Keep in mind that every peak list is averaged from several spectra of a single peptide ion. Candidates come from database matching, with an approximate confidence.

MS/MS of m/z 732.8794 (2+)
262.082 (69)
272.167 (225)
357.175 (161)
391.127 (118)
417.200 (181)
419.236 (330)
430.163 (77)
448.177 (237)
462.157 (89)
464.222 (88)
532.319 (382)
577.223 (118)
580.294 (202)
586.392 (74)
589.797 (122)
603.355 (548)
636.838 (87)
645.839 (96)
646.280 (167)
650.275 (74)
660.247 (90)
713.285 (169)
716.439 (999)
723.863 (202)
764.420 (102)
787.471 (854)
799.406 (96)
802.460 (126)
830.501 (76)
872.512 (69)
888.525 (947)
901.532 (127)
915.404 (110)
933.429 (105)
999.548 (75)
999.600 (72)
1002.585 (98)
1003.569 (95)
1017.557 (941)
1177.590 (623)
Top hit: SSLC[Carbamidomethyl]ETALALFPR, 99%
Elemental formula: C64H105N17O20S
Explained intensity: 77%
Backbone bonds with an ion: 10 of 12
Residues the ladder does not order: P12-R13
Ion assignments: y2 at 272.167; y3 at 419.236; y4 at 532.319; y5 at 603.355; y6 at 716.439; y7 at 787.471; y8 at 888.525; y9 at 1017.557; y10 at 1177.590; y11++ at 645.839; b4 at 448.177; b5 at 577.223; b9 at 933.429; y9-H2O at 999.548; y10-H2O++ at 580.294; y11-H2O++ at 636.838; b9-H2O at 915.404; parent-H2O++ at 723.863; int C[Carbamidomethyl]ET at 391.127; int C[Carbamidomethyl]ETA at 462.157

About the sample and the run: The sample was sourced from Zea mays. Fragmentation type: CID.